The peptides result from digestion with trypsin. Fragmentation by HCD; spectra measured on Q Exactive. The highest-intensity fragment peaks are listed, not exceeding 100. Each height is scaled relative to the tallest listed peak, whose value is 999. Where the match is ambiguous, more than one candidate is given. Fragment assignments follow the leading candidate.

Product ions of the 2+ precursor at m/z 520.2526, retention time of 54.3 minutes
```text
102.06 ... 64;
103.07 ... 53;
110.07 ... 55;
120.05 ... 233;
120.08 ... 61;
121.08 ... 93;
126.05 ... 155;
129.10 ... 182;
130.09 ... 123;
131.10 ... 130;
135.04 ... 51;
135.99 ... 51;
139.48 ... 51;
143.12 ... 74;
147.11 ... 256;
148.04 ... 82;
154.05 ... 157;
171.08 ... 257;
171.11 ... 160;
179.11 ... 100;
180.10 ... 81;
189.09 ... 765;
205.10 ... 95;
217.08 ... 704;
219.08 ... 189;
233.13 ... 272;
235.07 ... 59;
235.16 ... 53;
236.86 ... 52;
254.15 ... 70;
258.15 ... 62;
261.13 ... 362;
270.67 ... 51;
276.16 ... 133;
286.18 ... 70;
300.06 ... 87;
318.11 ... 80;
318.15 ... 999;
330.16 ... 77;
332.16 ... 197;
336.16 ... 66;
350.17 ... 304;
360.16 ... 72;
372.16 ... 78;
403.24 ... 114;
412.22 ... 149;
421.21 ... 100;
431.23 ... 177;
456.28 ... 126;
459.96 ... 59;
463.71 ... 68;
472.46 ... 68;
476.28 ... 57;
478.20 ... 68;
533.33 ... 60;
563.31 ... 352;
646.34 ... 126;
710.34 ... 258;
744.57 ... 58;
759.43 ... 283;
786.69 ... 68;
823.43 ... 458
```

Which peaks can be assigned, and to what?
147.11	y1 +K
276.16	y2 +E
476.28	y4 +SI
563.31	y5 +S
710.34	y6 +M[Oxidation]
823.43	y7 +L
412.22	y7++
217.08	b2 +SE
330.16	b3 +L
129.10	y1-H2O
130.09	y1-NH3
258.15	y2-H2O
646.34	y6-CH4SO
759.43	y7-CH4SO
189.09	a2
102.06	E immonium

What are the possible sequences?
* SELM[Oxidation]SSIEK 99%

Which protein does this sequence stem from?
Malate dehydrogenase (LOC112280991, A0A2K1KPB8), residues 330 to 338; the same sequence is also encoded elsewhere (other genes: 1).

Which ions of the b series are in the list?
b2 and b3.

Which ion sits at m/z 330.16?
The peak at m/z 330.16 is the ion b3, which here means the first 3 residues (SEL), charge 1+.